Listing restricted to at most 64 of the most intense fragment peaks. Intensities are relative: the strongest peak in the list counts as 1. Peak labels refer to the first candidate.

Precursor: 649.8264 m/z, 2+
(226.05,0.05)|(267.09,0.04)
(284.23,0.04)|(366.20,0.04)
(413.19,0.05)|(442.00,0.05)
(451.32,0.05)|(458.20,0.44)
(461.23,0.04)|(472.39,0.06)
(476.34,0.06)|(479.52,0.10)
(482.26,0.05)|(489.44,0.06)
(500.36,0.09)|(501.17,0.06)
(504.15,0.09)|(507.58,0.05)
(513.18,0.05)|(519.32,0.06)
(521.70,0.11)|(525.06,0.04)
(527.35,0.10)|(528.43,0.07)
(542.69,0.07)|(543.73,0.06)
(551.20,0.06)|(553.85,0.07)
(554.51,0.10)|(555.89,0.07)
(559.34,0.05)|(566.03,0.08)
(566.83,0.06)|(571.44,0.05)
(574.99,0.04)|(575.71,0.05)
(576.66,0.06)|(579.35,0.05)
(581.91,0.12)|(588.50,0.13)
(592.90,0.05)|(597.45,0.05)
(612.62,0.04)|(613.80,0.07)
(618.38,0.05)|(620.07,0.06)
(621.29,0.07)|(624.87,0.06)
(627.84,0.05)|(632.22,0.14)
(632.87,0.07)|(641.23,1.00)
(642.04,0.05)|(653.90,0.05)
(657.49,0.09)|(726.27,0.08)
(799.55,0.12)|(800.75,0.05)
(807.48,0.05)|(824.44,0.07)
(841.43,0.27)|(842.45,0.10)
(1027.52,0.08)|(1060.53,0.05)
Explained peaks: 458.20 = y4, 799.55 = y7 +PED, 500.36 = b4, 597.45 = b5 +P, 726.27 = b6 +E, 841.43 = b7 +D, 1027.52 = b9 +VS, 226.05 = b2-17, 482.26 = b4-18, 579.35 = b5-18, 824.44 = b7-17, 472.39 = a4, 641.23 = p-18^2+, 800.75 = y7 M+1, 842.45 = b7 M+1
Call: QNTRPEDVSPR, 98%
Mods: none | Calculated monoisotopic mass: 1297.6375 Da | Bond coverage: 5 of 10 | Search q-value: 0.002 | Order not fixed by the main ion series: Q1-R4, V8-S9, P10-R11

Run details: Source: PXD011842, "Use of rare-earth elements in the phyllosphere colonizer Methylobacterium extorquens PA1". Source species: Methylorubrum extorquens PA1. Conditions of this sample: strain: PA1; material: bacterial cells. The peptides result from digestion with trypsin. Spectra were recorded on Orbitrap Fusion using HCD fragmentation. Low-resolution MS/MS; allow 0.5 m/z on fragment masses.